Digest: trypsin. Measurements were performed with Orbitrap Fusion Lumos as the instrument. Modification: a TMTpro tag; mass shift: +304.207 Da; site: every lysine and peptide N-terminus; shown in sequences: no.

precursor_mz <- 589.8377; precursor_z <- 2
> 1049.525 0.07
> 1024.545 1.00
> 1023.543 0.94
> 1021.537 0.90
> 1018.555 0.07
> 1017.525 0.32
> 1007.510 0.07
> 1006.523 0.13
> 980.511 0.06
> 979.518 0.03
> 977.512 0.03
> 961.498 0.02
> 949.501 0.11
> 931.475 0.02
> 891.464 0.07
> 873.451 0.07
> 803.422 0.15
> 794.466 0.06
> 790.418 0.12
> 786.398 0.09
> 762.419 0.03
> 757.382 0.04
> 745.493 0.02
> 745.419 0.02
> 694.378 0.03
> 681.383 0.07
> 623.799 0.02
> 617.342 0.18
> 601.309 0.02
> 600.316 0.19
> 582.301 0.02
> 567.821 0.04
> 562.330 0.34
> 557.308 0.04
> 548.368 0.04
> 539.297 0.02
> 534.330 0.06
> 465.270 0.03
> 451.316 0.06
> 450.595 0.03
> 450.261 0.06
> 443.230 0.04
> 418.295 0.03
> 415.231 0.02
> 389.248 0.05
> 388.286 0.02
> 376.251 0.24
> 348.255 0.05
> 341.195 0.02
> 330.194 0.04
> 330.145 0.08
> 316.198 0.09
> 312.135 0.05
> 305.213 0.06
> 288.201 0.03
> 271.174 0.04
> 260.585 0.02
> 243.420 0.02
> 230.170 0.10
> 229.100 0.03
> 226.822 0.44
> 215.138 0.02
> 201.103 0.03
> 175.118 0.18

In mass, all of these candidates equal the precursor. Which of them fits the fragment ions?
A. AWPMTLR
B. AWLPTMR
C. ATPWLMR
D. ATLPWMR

The answer is AWPMTLR, option A.

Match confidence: 95%
Peak annotations:
- y1, 175.118
- y2-NH3, 271.174
- y2, 288.201
- whole tag, 305.213
- int PMT-H2O, 312.135
- int PMT, 330.145
- a1, 348.255
- b1, 376.251
- y3, 389.248
- int PMTL, 443.230
- a2, 534.330
- b2, 562.330
- y5-NH3, 600.316
- y5, 617.342
- y6-NH3, 786.398
- b4, 790.418
- y6, 803.422
- b5-H2O, 873.451
- b5, 891.464